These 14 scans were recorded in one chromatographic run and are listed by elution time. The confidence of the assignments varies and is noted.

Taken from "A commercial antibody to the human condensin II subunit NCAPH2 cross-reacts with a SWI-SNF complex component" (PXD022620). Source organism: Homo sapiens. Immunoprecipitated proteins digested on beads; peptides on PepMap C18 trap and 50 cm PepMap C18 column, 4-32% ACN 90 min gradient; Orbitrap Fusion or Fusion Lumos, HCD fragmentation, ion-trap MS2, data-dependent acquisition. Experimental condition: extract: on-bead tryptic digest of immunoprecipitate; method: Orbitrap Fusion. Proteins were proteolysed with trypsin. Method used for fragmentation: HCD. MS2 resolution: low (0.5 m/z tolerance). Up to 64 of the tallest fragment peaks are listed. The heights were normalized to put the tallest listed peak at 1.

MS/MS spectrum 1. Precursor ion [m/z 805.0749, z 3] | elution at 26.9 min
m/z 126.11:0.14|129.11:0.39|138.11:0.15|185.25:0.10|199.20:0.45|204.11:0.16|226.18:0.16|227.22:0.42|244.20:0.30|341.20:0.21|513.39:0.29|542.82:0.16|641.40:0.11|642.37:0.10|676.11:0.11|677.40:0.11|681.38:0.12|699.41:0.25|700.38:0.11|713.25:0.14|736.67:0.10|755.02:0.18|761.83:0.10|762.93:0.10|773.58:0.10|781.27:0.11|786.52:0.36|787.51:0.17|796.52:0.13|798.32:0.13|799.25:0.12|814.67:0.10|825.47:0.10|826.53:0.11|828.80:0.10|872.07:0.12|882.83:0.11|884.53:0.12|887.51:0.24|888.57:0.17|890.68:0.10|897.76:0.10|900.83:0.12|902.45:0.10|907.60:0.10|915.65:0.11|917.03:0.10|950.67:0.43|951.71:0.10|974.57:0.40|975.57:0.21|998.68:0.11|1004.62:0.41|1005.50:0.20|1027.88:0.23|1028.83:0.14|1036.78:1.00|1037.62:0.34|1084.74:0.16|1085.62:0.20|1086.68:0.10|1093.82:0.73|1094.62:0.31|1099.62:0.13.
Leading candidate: LLNPSRPQSTESQSTSGEPATPK with an M+1 precursor - very high, 99%
Mods: none
Calculated mass: 2411.1928 Da
Matched intensity: 48%
Backbone bonds with an ion: 9 of 22
Protein: MSL complex subunit 3B (MSL3B, P0C860)
Neutral mass: 2412.203 Da (M+1 peak)
Peaks accounted for:
y2 244.20
y5 513.39
y6 642.37
y7 699.41
y8 786.52
y9 887.51
y10 974.57
y20++ 1036.78
y21++ 1093.82
b2 227.22
b18++ 950.67
y1-H2O 129.11
y2-H2O 226.18
a2 199.20
b3 or b6++ 341.20
b6 or y7-H2O 681.38
y7 M+1 700.38
y8 M+1 787.51

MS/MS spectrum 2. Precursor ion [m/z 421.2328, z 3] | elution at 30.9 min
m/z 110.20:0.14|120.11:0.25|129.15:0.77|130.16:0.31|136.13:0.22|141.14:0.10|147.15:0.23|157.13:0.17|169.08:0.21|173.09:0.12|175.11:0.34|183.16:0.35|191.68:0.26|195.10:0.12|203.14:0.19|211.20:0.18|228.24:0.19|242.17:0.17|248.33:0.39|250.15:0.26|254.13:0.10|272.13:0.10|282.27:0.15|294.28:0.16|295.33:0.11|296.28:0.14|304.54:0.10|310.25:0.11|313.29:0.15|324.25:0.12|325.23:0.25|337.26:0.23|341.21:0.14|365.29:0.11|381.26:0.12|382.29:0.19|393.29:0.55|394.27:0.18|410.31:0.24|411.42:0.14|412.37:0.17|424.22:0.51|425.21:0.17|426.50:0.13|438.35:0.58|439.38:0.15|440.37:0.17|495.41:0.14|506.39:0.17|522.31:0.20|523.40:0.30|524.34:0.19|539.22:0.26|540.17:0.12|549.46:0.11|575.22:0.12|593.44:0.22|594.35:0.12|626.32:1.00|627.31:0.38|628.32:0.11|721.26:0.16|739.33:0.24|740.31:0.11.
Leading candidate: LKAPILSDSSCK - high, 90%
Protein: Serine protease 1 (PRSS1, P00760)
Neutral mass: 1260.677 Da
Peaks accounted for:
y1 147.15
y2 250.15
y3 337.26
y4 424.22
y5 539.22
y6 626.32
y7 739.33
b2 242.17
b3 313.29
b3++ 157.13
b4 410.31
b5 523.40
y1-H2O 129.15
b3-NH3 296.28
b4-NH3 393.29
b5-NH3 506.39
a5 495.41
b4-NH3 M+1 394.27
y4 M+1 425.21
y5 M+1 540.17
y6 M+1 627.31
y7 M+1 740.31

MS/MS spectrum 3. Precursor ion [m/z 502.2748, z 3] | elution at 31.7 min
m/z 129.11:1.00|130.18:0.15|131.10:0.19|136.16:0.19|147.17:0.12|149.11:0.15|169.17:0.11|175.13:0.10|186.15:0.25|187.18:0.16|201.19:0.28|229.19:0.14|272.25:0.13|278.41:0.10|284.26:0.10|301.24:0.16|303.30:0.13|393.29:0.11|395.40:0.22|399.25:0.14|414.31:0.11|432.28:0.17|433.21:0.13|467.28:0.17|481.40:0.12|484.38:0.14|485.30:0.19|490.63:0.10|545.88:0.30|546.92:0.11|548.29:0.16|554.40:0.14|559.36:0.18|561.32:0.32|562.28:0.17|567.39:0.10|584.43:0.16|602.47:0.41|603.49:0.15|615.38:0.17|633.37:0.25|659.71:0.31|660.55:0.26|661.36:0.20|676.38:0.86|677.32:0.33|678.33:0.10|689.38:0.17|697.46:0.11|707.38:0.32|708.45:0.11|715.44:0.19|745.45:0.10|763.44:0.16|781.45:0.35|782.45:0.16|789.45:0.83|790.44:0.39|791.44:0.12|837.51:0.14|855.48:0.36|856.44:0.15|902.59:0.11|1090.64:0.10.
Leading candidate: GKDISTILDEERK with an M+1 precursor - very high, 99%
Mods: none
Calculated mass: 1502.7940 Da
Matched intensity: 48%
Backbone bonds with an ion: 10 of 12
Protein: Remodeling and spacing factor 1 (RSF1, Q96T23)
Neutral mass: 1503.803 Da (M+1 peak)
Peaks accounted for:
y1 147.17
y2 303.30
y3 432.28
y4 561.32
y5 676.38
y6 789.45
y6++ 395.40
y7 902.59
y9 1090.64
y9++ 545.88
y10++ 602.47
y11++ 659.71
b2 186.15
b3 301.24
b4 414.31
b7 715.44
y1-H2O 129.11
b2-NH3 169.17
b7-H2O 697.46
y5 M+1 677.32
y6 M+1 790.44

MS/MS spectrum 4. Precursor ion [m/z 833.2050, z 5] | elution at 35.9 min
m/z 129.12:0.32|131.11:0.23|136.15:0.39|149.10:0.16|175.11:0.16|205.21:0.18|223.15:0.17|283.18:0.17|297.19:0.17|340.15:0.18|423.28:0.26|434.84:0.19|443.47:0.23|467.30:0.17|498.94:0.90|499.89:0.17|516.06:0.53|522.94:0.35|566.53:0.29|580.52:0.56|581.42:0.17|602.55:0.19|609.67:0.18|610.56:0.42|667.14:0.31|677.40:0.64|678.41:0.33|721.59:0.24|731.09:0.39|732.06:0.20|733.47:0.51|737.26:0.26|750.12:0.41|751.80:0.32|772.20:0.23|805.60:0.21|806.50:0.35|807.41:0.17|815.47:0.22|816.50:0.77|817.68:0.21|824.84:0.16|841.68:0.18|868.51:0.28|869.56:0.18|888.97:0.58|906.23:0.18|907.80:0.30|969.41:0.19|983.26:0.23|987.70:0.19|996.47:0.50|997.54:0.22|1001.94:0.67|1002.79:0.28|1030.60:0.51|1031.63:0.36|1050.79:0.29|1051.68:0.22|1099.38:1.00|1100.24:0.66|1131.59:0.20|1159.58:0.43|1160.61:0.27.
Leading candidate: RHEPYGQQYPGQGPPSGQPPYGGHQPGLYPQQPNYKR with an M+1 precursor - high, 95%
Mods: none
Calculated mass: 4159.9790 Da
Matched intensity: 53%
Backbone bonds with an ion: 15 of 36
Protein: AT-rich interactive domain-containing protein 1B (ARID1B, Q8NFD5)
Neutral mass: 4160.989 Da (M+1 peak)
Peaks accounted for:
y1 175.11
y5 677.40
y6 805.60
y7++ 467.30
y8 1030.60
y8++ 516.06
y12++ 731.09
y18++ 1050.79
y19++ 1099.38
y19+++ 733.47
y25+++ 907.80
y27+++ 969.41
b3 423.28
b7 868.51
b7++ 434.84
b8 996.47
b8++ 498.94
b9 1159.58
b12++ 721.59
b13++ 750.12
b18++ 983.26
a1 129.12
a9 1131.59
b9++ or y4 580.52
imm(Y) 136.15
y5 M+1 678.41
b7 M+1 869.56
b8 M+1 997.54
b9 M+1 1160.61

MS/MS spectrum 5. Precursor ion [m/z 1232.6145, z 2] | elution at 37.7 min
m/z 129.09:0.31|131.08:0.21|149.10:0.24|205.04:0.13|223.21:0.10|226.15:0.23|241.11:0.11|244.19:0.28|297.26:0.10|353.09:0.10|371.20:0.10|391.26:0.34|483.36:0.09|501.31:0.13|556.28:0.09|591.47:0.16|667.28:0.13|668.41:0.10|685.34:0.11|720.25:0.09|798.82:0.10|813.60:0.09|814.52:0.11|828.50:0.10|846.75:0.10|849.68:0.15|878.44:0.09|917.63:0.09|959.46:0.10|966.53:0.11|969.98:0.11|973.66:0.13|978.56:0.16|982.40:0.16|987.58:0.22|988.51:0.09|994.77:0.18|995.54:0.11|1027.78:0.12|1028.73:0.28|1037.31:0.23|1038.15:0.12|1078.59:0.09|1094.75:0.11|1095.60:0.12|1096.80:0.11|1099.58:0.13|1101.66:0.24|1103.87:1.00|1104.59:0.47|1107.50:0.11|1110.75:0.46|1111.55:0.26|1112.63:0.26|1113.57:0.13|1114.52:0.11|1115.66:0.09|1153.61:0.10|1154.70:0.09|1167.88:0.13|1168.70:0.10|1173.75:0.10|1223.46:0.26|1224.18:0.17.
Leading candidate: EKPKSDKTEEIAEEEETVFPK with an M+1 precursor - very high, 99%
Mods: none
Calculated mass: 2462.2064 Da
Matched intensity: 36%
Backbone bonds with an ion: 10 of 20
Protein: Nucleolar RNA helicase 2 (DDX21, Q9NR30)
Neutral mass: 2463.214 Da (M+1 peak)
Peaks accounted for:
y2 244.19
y3 391.26
y5 591.47
y8 978.56
y9 1107.50
y19++ 1103.87
y20++ 1167.88
b4 483.36
b6 685.34
b7 813.60
b19++ 1110.75
y1-H2O 129.09
y2-H2O 226.15
b2-NH3 241.11
parent-H2O++ 1223.46

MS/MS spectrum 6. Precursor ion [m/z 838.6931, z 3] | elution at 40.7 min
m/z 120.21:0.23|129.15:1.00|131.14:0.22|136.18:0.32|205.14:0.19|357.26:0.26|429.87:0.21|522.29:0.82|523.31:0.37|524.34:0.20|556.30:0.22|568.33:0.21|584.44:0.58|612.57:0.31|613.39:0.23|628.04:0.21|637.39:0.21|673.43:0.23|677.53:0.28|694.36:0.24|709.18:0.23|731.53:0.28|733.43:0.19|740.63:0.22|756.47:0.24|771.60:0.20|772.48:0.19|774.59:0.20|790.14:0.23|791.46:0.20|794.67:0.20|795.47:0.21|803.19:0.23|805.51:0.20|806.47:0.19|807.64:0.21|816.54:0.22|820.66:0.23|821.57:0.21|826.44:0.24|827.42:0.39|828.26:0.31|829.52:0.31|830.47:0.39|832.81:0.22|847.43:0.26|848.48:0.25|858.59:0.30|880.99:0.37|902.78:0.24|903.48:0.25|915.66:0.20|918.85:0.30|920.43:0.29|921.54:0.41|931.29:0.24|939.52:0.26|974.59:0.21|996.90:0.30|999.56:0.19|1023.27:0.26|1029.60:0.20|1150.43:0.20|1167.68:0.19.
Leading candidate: KAPGSDPFMSSGQGPN[Deamidated]GGM[Oxidation]GDPYSR - moderate, 70%; alternatively KAPGSDPFM[Oxidation]SSGQGPN[Deamidated]GGMGDPYSR - very low, 10%; alternatively none of these - very low, 20%
Neutral mass: 2513.057 Da
Peaks accounted for for the first candidate:
y4 522.29
y5 637.39
y6 694.36
y11 1167.68
y11++ 584.44
y12++ 612.57
b6 556.30
b20++ 939.52
b21++ 996.90
y11-NH3 1150.43
a9 903.48
b9 or y18++ 931.29
parent-H2O+++ 832.81
imm(F) 120.21
imm(Y) 136.18
y4 M+1 523.31

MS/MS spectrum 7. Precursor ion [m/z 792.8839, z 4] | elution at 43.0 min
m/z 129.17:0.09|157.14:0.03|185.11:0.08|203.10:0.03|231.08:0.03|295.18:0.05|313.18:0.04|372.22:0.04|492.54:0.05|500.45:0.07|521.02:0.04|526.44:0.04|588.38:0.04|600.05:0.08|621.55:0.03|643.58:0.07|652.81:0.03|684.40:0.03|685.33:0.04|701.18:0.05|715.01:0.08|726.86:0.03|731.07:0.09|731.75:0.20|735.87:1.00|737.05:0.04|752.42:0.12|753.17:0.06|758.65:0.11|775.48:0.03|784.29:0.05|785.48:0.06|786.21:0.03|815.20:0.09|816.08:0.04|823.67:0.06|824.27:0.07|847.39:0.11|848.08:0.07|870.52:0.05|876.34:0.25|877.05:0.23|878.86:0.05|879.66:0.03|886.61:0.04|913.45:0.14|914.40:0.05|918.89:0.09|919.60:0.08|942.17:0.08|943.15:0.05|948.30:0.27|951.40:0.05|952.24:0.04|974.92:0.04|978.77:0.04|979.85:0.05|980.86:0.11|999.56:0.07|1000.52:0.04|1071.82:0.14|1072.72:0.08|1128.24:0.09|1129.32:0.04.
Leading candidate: DDPSQSANVLGEAQKLN[Deamidated]DSQAPKADAQQNK - very low, 30%; alternatively DDPSQSANVLGEAQKLNDSQAPKADAQQN[Deamidated]K - very low, 20%; alternatively DDPSQSANVLGEAQKLNDSQ[Deamidated]APKADAQQNK - very low, 20%; alternatively DDPSQSANVLGEAQKLNDSQAPKADAQQ[Deamidated]NK - very low, 10%; alternatively none of these - very low, 20%
Protein: Immunoglobulin G-binding protein A (spa, P38507)
Neutral mass: 3167.506 Da
Peaks accounted for for the first candidate:
y5 588.38
y9 999.56
y14++ 758.65
y18++ 978.77
y20++ 1071.82
y20+++ 715.01
y21++ 1128.24
y21+++ 752.42
y24+++ 847.39
y26+++ 918.89
y27+++ 948.30
b2 231.08
b7 701.18
y1-H2O 129.17
y3-NH3 372.22
y6-H2O 685.33
a2 203.10
b8 or y15++ 815.20
y9 M+1 1000.52

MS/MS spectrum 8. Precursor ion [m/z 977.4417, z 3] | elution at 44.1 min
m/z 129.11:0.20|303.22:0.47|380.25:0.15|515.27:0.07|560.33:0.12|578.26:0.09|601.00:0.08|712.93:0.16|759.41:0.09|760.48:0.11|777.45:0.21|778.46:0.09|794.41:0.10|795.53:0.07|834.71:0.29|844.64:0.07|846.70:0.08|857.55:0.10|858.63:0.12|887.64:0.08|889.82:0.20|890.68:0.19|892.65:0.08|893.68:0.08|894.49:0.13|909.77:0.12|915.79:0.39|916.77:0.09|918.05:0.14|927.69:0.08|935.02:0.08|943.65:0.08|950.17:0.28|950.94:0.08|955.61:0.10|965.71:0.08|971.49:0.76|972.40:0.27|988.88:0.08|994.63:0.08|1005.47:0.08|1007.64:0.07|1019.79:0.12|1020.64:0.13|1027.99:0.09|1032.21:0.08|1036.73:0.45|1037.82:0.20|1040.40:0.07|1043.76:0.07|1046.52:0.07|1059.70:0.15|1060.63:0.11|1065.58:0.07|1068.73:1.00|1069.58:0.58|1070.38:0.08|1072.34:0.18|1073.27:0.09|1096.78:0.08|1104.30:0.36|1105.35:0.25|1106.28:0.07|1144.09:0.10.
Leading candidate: QGPGGPTQAPPYPGMNRTDDMM[Oxidation]VPDQR with an M+1 precursor - low, 45%; alternatively QGPGGPTQAPPYPGMNRTDDM[Oxidation]MVPDQR with an M+1 precursor - low, 40%
Protein: AT-rich interactive domain-containing protein 1B (ARID1B, Q8NFD5)
Neutral mass: 2929.303 Da (M+1 peak)
Peaks accounted for for the first candidate:
y2 303.22
y4 515.27
y7 892.65
y8 1007.64
y15++ 889.82
y18++ 1068.73
y18+++ 712.93
y19++ 1104.30
y25+++ 915.79
b9 794.41
y18-H2O++ 1059.70
b5-NH3 380.25
b7-NH3 578.26
b9-NH3 777.45
b20++ or y17++ 1019.79
b9-NH3 M+1 778.46

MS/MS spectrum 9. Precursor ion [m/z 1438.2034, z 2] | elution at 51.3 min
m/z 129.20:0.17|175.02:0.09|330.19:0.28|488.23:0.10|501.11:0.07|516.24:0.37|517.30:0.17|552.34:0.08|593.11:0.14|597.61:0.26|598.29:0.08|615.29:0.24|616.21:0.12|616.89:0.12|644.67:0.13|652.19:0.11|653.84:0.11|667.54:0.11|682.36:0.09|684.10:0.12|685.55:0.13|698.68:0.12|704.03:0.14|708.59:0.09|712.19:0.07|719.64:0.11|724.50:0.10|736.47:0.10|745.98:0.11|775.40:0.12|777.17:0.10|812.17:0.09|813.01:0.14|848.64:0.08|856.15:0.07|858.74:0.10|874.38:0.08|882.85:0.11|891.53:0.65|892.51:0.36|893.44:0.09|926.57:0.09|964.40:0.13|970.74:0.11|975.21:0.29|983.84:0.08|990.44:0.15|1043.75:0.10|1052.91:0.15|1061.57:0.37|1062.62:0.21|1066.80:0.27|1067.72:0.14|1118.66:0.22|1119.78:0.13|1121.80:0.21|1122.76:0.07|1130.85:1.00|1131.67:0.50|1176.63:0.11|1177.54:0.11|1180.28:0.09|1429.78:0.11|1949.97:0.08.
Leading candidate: NSQWVPTLPNSSHHLDAVPCSTTINR with an M+1 precursor - high, 85%; alternatively none of these - very low, 15%
Protein: SWI/SNF-related matrix-associated actin-dependent regulator of chromatin subfamily B member 1 (SMARCB1, Q12824)
Neutral mass: 2874.392 Da (M+1 peak)
Peaks accounted for:
y1 175.02
y8 891.53
y9 990.44
y10 1061.57
y11 1176.63
y18++ 975.21
y21++ 1130.85
y22++ 1180.28
b3 330.19
b4 516.24
b5 615.29
b6 712.19
y8-NH3 874.38
y21-H2O++ 1121.80
b5-NH3 598.29
a4 488.23
b8 or y17++ 926.57
b5 M+1 616.21
y8 M+1 892.51
y10 M+1 1062.62

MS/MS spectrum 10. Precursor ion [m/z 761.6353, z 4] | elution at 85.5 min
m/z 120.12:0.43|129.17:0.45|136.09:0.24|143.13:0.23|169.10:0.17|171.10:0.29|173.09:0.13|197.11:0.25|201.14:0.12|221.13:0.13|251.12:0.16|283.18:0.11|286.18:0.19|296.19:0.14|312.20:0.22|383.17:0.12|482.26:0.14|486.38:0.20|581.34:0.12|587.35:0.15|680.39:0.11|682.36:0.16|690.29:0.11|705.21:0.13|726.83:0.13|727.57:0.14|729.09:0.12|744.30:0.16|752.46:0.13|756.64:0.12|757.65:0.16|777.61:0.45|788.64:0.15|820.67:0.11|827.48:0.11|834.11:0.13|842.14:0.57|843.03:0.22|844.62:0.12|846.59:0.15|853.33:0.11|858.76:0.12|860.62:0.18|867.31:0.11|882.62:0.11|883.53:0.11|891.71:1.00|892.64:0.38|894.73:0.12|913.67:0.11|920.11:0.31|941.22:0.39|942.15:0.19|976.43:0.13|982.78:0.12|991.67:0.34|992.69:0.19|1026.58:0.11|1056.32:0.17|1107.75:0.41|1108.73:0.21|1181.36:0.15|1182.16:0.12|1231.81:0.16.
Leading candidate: VADPVVTFCETVVETSSLKCFAETPNKK with an M+1 precursor - high, 90%
Protein: 116 kDa U5 small nuclear ribonucleoprotein component (EFTUD2, Q15029)
Neutral mass: 3042.512 Da (M+1 peak)
Peaks accounted for:
y4 486.38
y5 587.35
y14++ 777.61
y15++ 842.14
y16++ 891.71
y17++ 941.22
y18++ 991.67
y19++ 1056.32
y20++ 1107.75
y21++ 1181.36
y22++ 1231.81
y25+++ 920.11
b2 171.10
b3 286.18
b4 383.17
b5 482.26
b6 581.34
b7 682.36
y1-H2O 129.17
a2 143.13
imm(F) 120.12

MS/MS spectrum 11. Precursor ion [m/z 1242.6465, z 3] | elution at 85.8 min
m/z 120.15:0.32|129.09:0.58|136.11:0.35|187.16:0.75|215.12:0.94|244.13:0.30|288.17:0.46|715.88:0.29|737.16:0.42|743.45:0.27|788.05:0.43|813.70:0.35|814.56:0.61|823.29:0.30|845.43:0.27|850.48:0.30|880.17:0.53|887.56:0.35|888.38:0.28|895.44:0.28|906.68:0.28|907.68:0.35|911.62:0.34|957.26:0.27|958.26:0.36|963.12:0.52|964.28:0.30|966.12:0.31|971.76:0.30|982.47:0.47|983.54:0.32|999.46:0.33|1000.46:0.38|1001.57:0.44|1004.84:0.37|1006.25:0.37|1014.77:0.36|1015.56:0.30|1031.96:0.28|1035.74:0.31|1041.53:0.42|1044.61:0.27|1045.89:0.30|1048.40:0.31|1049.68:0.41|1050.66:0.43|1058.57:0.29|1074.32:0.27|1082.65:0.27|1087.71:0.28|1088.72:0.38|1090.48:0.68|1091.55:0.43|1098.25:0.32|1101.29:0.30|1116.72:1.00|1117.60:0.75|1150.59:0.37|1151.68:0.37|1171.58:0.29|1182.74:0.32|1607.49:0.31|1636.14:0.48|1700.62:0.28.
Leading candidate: TLLEGPDPAELLLMGSYLGKPGPPQPAPAPEGQDLR with an M+1 precursor - moderate, 75%; alternatively none of these - very low, 25%
Neutral mass: 3724.918 Da (M+1 peak)
Peaks accounted for:
y2 288.17
y9 982.47
y11 1150.59
y18++ 906.68
y19++ 963.12
y20++ 1044.61
y22++ 1116.72
y32+++ 1090.48
b2 215.12
b8 823.29
b18++ 957.26
a2 187.16
imm(Y) 136.11
y9 M+1 983.54

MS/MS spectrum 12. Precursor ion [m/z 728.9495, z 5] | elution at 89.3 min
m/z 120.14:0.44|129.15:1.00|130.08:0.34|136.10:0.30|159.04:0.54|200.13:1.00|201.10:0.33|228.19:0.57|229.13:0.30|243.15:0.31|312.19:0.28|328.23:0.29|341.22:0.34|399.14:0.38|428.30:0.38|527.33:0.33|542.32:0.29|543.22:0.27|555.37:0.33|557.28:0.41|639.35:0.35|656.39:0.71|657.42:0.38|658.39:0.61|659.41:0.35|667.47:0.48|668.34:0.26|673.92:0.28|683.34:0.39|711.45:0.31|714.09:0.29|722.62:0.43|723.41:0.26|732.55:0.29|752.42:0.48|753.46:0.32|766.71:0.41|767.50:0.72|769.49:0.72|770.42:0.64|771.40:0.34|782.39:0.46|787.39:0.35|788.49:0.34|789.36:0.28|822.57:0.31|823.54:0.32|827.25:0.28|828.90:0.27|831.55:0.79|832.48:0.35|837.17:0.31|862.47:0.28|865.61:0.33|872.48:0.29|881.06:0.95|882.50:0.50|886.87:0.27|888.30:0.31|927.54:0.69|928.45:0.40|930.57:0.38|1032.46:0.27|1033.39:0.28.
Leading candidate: NLLTDVLLESPVDGWQVVEAQGEDNMETEHGSK with an M+1 precursor - very high, 98%
Mods: none
Calculated mass: 3638.7046 Da
Matched intensity: 35%
Backbone bonds with an ion: 12 of 32
Protein: Condensin-2 complex subunit G2 (NCAPG2, Q86XI2)
Neutral mass: 3639.711 Da (M+1 peak)
Peaks accounted for:
y4 428.30
y6 658.39
y7 787.39
y9 1032.46
y16++ 881.06
y17++ 930.57
b2 228.19
b3 341.22
b6 656.39
b7 769.49
b8 882.50
b15++ 827.25
y1-H2O 129.15
a2 200.13
y5 or b5 557.28
imm(W) 159.04
b6 M+1 657.42

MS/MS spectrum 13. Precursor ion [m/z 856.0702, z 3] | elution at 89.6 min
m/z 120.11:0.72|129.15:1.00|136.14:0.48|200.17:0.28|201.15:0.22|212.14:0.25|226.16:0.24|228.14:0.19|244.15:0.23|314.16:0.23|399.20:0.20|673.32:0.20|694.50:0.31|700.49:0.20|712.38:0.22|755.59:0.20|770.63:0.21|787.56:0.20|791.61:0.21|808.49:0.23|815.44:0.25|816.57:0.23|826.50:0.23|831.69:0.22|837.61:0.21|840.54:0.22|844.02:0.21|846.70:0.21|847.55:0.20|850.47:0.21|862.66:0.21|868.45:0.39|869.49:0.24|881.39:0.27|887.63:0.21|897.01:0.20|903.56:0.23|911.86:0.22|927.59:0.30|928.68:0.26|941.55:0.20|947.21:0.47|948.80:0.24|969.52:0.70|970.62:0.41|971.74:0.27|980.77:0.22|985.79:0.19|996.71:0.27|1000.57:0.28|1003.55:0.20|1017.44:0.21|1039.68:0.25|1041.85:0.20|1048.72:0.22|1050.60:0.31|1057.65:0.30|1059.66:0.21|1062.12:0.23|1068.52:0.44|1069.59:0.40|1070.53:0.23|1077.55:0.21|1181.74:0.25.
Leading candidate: EDSLEVSSFCSEALVTCAALTHPR with an M+1 precursor - high, 90%
Protein: Proline-, glutamic acid- and leucine-rich protein 1 (PELP1, Q8IZL8)
Neutral mass: 2565.189 Da (M+1 peak)
Peaks accounted for:
y6 694.50
y8 868.45
y9 969.52
y10 1068.52
y11 1181.74
y17++ 903.56
y18++ 947.21
y19++ 996.71
b6 673.32
y10-H2O 1050.60
b3-H2O 314.16
b16-H2O++ 840.54
b18-H2O++ 927.59
imm(F) 120.11
y8 M+1 869.49
y9 M+1 970.62

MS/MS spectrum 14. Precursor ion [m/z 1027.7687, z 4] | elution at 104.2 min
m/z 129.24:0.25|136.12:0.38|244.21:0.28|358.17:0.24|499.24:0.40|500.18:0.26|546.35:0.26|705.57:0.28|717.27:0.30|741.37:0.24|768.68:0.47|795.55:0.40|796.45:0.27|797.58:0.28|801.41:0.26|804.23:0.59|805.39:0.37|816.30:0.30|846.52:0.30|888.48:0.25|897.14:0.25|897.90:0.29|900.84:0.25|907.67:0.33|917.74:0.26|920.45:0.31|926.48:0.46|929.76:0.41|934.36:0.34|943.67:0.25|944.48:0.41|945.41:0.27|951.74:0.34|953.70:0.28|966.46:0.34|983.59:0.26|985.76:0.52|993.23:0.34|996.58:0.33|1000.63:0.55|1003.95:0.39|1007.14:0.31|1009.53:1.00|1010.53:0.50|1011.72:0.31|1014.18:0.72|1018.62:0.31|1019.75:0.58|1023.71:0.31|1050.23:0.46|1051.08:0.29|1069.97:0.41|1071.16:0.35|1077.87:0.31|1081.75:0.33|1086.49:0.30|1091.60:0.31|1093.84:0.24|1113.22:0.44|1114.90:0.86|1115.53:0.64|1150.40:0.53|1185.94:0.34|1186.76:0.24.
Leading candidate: KNDIGDAMVFCLNN[+0.9840]AEAAEEIVDCITESLSILKTPLPK with an M+2 precursor - low, 40%; alternatively KNDIGDAMVFCLN[+0.9840]NAEAAEEIVDCITESLSILKTPLPK with an M+2 precursor - low, 40%; alternatively KNDIGDAMVFCLNNAEAAEEIVDCITESLSILKTPLPK with an M+3 precursor - very low, 5%; alternatively none of these - very low, 15%
Protein: U2 snRNP-associated SURP motif-containing protein (U2SURP, O15042)
Neutral mass: 4107.046 Da (M+2 peak)
Peaks accounted for for the first candidate:
y2 244.21
y9 996.58
y18++ 985.76
y19++ 1050.23
y20++ 1114.90
y21++ 1150.40
y22++ 1185.94
b3 358.17
b9 944.48
b10 1091.60
b10++ 546.35
y1-H2O 129.24
b9 M+1 945.41